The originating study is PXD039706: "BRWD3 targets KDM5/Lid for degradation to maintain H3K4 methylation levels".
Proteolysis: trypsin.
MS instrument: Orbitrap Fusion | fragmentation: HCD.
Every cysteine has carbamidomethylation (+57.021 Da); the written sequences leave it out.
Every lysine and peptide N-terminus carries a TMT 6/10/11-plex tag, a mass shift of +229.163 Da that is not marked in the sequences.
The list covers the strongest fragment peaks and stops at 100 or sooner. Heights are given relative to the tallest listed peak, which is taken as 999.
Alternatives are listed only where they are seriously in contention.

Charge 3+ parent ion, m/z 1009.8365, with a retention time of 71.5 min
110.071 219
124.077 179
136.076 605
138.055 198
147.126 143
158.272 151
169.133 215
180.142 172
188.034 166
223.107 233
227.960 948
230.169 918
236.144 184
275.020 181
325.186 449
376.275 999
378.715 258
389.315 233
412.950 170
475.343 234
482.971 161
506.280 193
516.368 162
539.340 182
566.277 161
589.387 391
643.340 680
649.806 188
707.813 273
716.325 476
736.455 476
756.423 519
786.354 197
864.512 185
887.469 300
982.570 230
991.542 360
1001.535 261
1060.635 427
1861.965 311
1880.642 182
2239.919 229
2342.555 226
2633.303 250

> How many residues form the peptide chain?
It has 22 residues.

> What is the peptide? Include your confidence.
FEHIMENGEDASYSQPVQFNVK [99%]

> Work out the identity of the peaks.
[(376.275, "y1"), (475.343, "y2"), (589.387, "y3"), (736.455, "y4"), (864.512, "y5"), (1060.635, "y7"), (506.280, "b2"), (643.340, "b3"), (756.423, "b4"), (378.715, "b4^2"), (887.469, "b5"), (716.325, "b10^2"), (649.806, "b9-18^2"), (707.813, "b10-17^2"), (786.354, "b12-18^2"), (325.186, "QPV internal"), (110.071, "Imm-H"), (136.076, "Imm-Y"), (230.169, "intact tag")]